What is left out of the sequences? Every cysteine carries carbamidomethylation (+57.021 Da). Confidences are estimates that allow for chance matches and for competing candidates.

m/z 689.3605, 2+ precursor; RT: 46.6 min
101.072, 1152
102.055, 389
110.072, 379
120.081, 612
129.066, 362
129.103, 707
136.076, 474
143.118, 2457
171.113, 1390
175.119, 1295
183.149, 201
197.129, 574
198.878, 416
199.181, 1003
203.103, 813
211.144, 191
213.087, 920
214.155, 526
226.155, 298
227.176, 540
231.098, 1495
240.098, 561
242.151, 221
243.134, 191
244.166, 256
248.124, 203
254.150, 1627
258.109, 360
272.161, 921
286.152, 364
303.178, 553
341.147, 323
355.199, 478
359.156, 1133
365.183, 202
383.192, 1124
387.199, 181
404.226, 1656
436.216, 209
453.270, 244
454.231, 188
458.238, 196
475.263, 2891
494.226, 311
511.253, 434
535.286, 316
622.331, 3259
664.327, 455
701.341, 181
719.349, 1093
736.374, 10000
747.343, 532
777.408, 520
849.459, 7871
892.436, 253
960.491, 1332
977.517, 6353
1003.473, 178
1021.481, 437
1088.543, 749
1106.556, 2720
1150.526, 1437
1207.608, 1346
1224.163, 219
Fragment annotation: 101.072: immonium Q, 102.055: immonium E, 120.081: immonium F, 143.118: a2, 171.113: b2, 175.119: y1, 203.103: int(TE-CO), 213.087: int(TE-H2O), 214.155: int(QI-CO), 231.098: int(TE), 240.098: int(EQ-H2O), 242.151: int(QI), 244.166: a3, 254.150: b3-H2O, 258.109: int(EQ), 272.161: b3, 286.152: y2-NH3, 303.178: y2, 341.147: int(TEQ-H2O), 359.156: int(TEQ), 383.192: b4-H2O, 387.199: y3-NH3, 404.226: y3, 458.238: y4-NH3, 475.263: y4, 511.253: b5-H2O, 622.331: y5, 719.349: y6-NH3, 736.374: y6, 849.459: y7, 960.491: y8-NH3, 977.517: y8, 1088.543: y9-H2O, 1106.556: y9, 1207.608: y10
Likeliest peptide: GLTEQINFATQR
P(correct): 99%
Modifications: none | Formula: C59H96N18O20 | Monoisotopic mass: 1376.7048 Da | Error: +1.2 ppm | Precursor neutral mass: 1376.706 Da | Stretches of unproven order: G1-L2

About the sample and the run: Material from Schistosoma mansoni was analysed. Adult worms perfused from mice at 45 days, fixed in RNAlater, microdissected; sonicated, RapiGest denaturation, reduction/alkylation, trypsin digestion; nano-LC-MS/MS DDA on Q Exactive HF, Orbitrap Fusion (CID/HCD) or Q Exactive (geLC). Conditions of this sample: material: esophageal fragment; time: adult, 45 days after mouse infection. Protease used: trypsin.